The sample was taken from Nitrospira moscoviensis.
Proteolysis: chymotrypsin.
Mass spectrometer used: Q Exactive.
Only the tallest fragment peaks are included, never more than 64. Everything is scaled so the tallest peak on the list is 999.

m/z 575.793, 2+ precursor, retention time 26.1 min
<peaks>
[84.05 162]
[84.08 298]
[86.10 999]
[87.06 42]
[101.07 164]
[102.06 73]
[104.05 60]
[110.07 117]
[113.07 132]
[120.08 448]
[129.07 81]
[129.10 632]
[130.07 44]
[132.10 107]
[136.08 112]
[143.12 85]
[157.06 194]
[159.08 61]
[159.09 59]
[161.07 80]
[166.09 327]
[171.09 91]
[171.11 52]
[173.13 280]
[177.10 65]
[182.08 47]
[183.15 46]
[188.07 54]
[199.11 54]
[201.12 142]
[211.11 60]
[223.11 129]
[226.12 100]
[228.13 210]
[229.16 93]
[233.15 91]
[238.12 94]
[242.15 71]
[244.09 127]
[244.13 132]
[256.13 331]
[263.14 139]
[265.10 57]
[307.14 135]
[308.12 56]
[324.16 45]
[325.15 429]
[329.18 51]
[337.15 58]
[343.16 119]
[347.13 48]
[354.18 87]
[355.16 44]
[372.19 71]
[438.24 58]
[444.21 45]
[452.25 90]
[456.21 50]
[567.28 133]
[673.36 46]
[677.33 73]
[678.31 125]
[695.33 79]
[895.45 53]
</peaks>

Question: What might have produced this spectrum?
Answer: {"[+27.9949]-QVSLQDKTGF": 0.90}

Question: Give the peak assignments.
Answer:
- imm Q-NH3, 84.05
- imm K-NH3, 84.08
- imm L/I, 86.10
- imm Q, 101.07
- imm F, 120.08
- a1, 129.07
- b1, 157.06
- int. TG, 159.08
- y1, 166.09
- int. SL-CO, 173.13
- int. SL, 201.12
- y2, 223.11
- a2, 228.13
- b2-H2O, 238.12
- int. LQ, 242.15
- int. QD, 244.09
- int. DK, 244.13
- b2, 256.13
- y3, 324.16
- b3-H2O, 325.15
- int. SLQ, 329.18
- b3, 343.16
- int. QDK, 372.19
- int. SLQD, 444.21
- y4, 452.25
- y5, 567.28
- y6-H2O, 677.33
- y6-NH3, 678.31
- y6, 695.33
- y8, 895.45

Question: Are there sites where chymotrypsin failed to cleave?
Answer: Number missed: 1, directly after L4.

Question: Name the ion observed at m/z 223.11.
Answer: That's y2 at m/z 223.11, in other words the last 2 residues (GF), charge 1+.

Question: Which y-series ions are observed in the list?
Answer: y1, y2, y3, y4, y5, y6 and y8.